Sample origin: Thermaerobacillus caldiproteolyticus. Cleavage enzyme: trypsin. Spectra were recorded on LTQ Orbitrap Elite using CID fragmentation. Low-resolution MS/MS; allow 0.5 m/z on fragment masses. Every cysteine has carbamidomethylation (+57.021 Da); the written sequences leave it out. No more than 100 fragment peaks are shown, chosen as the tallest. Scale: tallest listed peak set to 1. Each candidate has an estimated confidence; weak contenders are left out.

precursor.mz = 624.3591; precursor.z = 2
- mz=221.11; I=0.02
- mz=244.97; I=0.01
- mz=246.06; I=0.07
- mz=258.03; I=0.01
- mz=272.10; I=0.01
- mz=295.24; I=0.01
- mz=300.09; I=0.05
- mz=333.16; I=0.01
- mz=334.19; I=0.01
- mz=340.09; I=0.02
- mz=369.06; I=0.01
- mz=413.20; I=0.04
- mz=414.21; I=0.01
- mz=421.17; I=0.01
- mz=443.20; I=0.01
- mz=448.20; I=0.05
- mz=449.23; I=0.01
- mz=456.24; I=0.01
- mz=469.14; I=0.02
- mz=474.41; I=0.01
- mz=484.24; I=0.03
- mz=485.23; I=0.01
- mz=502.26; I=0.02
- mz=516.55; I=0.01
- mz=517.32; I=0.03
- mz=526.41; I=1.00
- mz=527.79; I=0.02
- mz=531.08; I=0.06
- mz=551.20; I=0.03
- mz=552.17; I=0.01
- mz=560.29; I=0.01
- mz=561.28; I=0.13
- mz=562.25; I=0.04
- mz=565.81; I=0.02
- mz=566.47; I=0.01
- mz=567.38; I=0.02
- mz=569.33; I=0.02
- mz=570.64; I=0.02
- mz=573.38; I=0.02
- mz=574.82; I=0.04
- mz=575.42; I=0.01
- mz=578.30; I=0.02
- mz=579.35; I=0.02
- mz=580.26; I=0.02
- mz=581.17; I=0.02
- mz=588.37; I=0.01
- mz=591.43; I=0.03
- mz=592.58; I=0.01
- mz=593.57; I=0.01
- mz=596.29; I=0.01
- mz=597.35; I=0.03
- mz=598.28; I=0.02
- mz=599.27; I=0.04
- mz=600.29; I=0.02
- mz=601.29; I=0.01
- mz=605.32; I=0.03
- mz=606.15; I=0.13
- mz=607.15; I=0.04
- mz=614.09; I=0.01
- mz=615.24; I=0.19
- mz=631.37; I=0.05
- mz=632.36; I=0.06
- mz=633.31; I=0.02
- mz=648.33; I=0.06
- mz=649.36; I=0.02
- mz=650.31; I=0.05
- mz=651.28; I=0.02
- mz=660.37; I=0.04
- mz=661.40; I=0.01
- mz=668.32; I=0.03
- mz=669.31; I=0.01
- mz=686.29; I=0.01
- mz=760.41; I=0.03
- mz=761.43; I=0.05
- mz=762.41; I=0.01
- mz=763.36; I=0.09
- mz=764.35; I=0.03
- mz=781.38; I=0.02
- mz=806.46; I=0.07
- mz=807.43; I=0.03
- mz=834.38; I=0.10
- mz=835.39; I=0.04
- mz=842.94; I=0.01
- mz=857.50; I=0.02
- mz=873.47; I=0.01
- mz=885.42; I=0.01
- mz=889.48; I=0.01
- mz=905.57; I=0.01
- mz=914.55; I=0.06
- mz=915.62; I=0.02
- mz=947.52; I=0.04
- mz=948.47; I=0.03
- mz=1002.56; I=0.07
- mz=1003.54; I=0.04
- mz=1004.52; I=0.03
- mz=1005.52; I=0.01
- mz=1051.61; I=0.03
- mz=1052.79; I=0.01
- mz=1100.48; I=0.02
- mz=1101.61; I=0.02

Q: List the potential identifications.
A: VPHGGGGIVLDVK
Posterior probability: 0.99

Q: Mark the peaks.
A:
mz,ion
246.06,y_2
448.20,b_5
449.23,b_5 isotope
526.41,y_11++
615.24,p-H2O++
857.50,y_9
914.55,y_10
915.62,y_10 isotope
1002.56,b_11
1003.54,b_11 isotope
1051.61,y_11
1052.79,y_11 isotope

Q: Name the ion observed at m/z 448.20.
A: The signal at m/z 448.20 corresponds to b_5, namely the first 5 residues (VPHGG), charge 1+.

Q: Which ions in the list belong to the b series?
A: b5 and b11.

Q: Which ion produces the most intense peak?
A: The signal at m/z 526.41 corresponds to y_11++, namely the last 11 residues (HGGGGIVLDVK), charge 2+.

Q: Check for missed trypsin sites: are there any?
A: None.